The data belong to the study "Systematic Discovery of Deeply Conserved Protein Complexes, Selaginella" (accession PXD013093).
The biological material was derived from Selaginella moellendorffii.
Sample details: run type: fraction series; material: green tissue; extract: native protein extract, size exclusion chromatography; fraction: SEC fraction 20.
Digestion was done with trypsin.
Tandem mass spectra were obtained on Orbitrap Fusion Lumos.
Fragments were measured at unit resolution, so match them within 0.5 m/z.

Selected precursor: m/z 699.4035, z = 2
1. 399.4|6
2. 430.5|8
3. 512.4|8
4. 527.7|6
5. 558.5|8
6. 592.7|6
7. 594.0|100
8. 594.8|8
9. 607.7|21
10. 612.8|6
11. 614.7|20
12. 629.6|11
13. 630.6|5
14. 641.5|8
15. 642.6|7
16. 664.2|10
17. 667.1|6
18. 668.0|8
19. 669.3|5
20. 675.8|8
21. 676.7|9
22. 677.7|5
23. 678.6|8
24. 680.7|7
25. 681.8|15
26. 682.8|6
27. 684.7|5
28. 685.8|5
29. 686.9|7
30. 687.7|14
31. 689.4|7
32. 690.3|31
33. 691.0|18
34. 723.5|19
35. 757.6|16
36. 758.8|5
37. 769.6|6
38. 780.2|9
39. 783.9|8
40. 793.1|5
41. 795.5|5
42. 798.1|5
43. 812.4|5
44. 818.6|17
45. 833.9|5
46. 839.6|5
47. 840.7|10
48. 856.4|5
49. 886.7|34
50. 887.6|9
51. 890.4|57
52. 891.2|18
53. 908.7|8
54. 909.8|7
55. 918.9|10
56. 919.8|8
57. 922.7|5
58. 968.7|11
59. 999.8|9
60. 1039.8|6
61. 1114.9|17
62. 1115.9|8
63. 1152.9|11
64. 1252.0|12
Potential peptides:
1. VAIDIEQAQALVK [99%]
Modified residues: none
Formula: C62H108N16O20
Mass error: -0.1 ppm
Intensity explained: 34%
Backbone bonds with an ion: 11 of 12
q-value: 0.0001
Order taken from the database: V1-A2
Explained peaks: 886.7 -> y(8) | 690.3 -> parent-H2O++ | 614.7 -> y(11)++ | 1114.9 -> y(10) | 757.6 -> y(7) | 1252.0 -> b(12) | 1152.9 -> b(11) | 968.7 -> b(9) | 629.6 -> y(6) | 840.7 -> b(8) | 887.6 -> y(8) isotope | 999.8 -> y(9) | 641.5 -> b(6) | 512.4 -> b(5) | 558.5 -> y(5) | 430.5 -> y(4) | 1115.9 -> y(10) isotope | 399.4 -> b(4) | 769.6 -> b(7) | 1039.8 -> b(10) | 758.8 -> y(7) isotope | 630.6 -> y(6) isotope